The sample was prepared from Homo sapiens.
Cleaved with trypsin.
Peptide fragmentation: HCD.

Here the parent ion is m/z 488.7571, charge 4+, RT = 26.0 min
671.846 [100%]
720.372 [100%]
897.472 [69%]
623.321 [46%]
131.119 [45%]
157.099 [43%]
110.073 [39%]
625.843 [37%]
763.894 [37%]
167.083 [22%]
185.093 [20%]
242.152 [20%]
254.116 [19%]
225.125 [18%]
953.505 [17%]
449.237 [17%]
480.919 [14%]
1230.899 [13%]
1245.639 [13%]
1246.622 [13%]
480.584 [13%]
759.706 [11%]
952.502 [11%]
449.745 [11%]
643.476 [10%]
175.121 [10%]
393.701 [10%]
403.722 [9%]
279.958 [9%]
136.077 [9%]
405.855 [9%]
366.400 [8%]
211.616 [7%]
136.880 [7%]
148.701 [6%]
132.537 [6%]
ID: IQPSSPPPNHPNNHLFR
Reliability: probable, 90%
Modifications: none
Chemical formula: C87H130N28O24
Theoretical neutral mass: 1950.9813 Da
Mass error: +9.2 ppm
Protein match: Serine/threonine-protein kinase SIK3 (SIK3, Q9Y2K2)
Location: 727-743
Taxon: Homo sapiens
Neutral mass: 1950.999 Da
Residues the ladder does not order: I1-Q2, P3-S4, P8-H10, P11-F16
Fragment ions: {"110.073": "immonium H", "157.099": "int. PS-CO", "167.083": "int. PS-H2O", "175.121": "y1", "185.093": "int. PS", "225.125": "b2-NH3", "242.152": "b2", "449.237": "y7 2+", "480.584": "y12 3+", "480.919": "y12 3+ 13C", "623.321": "y10 2+", "671.846": "y11 2+", "720.372": "y12 2+", "763.894": "y13 2+", "897.472": "y7", "1245.639": "y10"}